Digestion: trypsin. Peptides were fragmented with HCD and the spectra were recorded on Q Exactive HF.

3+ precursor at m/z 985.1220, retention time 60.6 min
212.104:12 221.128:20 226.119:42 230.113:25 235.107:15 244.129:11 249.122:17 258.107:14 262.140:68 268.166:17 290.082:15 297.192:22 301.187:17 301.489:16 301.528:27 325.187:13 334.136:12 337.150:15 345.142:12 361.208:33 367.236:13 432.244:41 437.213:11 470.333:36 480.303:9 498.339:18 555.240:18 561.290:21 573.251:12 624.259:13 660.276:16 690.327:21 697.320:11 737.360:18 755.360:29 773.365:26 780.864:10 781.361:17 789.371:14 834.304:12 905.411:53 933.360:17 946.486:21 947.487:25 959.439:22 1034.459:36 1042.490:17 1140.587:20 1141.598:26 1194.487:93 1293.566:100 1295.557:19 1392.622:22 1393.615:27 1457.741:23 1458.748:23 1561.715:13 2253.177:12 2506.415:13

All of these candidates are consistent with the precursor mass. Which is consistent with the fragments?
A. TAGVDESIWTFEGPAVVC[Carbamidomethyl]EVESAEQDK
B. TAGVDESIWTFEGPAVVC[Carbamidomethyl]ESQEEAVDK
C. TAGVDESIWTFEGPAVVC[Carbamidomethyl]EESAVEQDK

Candidate B, TAGVDESIWTFEGPAVVC[Carbamidomethyl]ESQEEAVDK. b and y ion matches: 14 for A, 18 for B and 14 for C.

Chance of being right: 99%
Matched peaks:
m/z 212.104: b3-H2O
m/z 221.128: TF-CO internal
m/z 226.119: GPA internal
m/z 230.113: b3
m/z 244.129: y2-H2O
m/z 249.122: TF internal
m/z 258.107: QE internal
m/z 262.140: y2
m/z 268.166: PAV internal
m/z 290.082: C[Carbamidomethyl]E internal
m/z 325.187: GPAV internal
m/z 337.150: y6-NH3^2
m/z 345.142: ESQ internal
m/z 361.208: y3
m/z 367.236: PAVV internal
m/z 432.244: y4
m/z 555.240: b6-H2O
m/z 561.290: y5
m/z 573.251: b6
m/z 660.276: b7
m/z 690.327: y6
m/z 755.360: b8-H2O
m/z 773.365: b8
m/z 780.864: y14^2
m/z 781.361: y14^2 M+1
m/z 905.411: y8
m/z 959.439: b9
m/z 1034.459: y9
m/z 1042.490: b10-H2O
m/z 1194.487: y10
m/z 1293.566: y11
m/z 1392.622: y12
m/z 1393.615: b13
m/z 1561.715: b15